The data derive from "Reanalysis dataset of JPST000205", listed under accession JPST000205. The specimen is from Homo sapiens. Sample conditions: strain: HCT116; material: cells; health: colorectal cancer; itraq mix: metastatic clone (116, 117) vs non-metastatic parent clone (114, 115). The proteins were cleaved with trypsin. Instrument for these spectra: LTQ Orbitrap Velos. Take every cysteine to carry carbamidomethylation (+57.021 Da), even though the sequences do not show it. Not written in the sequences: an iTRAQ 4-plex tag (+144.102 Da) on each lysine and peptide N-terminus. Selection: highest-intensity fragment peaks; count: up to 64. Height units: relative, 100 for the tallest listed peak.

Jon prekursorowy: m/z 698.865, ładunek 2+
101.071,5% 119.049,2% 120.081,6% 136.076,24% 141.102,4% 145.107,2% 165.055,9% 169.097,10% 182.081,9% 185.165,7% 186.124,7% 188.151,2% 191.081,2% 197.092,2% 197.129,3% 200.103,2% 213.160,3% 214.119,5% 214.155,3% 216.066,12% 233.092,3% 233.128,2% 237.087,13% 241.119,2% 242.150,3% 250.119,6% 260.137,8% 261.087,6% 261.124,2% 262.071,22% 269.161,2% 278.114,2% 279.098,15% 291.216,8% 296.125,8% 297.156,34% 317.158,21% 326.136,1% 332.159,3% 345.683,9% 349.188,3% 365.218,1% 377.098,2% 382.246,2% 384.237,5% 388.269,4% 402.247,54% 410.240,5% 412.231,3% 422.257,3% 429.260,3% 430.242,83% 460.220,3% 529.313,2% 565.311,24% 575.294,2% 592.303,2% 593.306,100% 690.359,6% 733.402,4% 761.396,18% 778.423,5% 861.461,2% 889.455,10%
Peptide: DGIYPAQLVNY, 99%
PTMs: only the fixed ones | Share of listed intensity explained: 78% | Cleavages seen: 9 of 10 | Taxon: Homo sapiens | Observed mass: 1395.715 Da
Marked peaks:
ion	m/z
y1	182.081
y2	296.125
b1	260.137
b2	317.158
b3	430.242
b4	593.306
b5	690.359
b6	761.396
b7	889.455
y2-18	278.114
y2-17	279.098
b3-18	412.231
b4-18	575.294
a3	402.247
a4	565.311
a6	733.402
a7	861.461
internal-PA-28	141.102
internal-PA	169.097
internal-LV-28	185.165
internal-VN-28	186.124
internal-AQ	200.103
internal-LV	213.160
internal-VN	214.119
internal-QL-28	214.155
internal-YP-28	233.128
internal-QL	242.150
internal-YP	261.124
internal-PAQ	297.156
internal-YPA	332.159
internal-PAQL	410.240
internal-YPAQ	460.220
imm Q	101.071
imm Y	136.076